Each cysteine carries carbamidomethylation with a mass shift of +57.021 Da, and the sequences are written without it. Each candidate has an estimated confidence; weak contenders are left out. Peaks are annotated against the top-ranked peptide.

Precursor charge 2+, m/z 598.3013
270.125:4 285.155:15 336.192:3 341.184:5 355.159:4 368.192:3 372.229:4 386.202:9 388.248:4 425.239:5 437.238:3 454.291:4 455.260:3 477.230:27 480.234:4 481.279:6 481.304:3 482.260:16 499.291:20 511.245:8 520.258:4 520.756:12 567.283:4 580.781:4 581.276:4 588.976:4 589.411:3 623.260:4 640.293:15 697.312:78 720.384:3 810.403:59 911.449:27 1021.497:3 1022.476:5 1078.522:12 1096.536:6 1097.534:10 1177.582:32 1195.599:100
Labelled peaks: y4 (477.230); y5 +Y (640.293); y6 +G (697.312); y7 +L (810.403); y8 +T (911.449); y9++ +Q (520.258); y10 +G (1096.536); b3 +VGQ (285.155); b4 +T (386.202); b5 +L (499.291); y5-NH3 (623.260); y9-H2O (1021.497); y9-NH3 (1022.476); y9-H2O++ (511.245); y10-H2O (1078.522); b4-H2O (368.192); b5-H2O (481.279); b5-NH3 (482.260); precursor (1195.599)
Proposed peptides:
  VGQTLGYSNEK 0.99
Modifications: none
Chemical formula: C51H82N14O19
Calculated mass: 1194.5881 Da
Mass error: -0.0 ppm
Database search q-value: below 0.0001
Stretches of unproven order: S8-K11

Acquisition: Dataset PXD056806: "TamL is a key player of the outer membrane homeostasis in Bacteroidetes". Derived from Flavobacterium johnsoniae. Sample conditions: medium: CYE medium. The digest was prepared with trypsin. Mass spectrometer used: timsTOF Pro.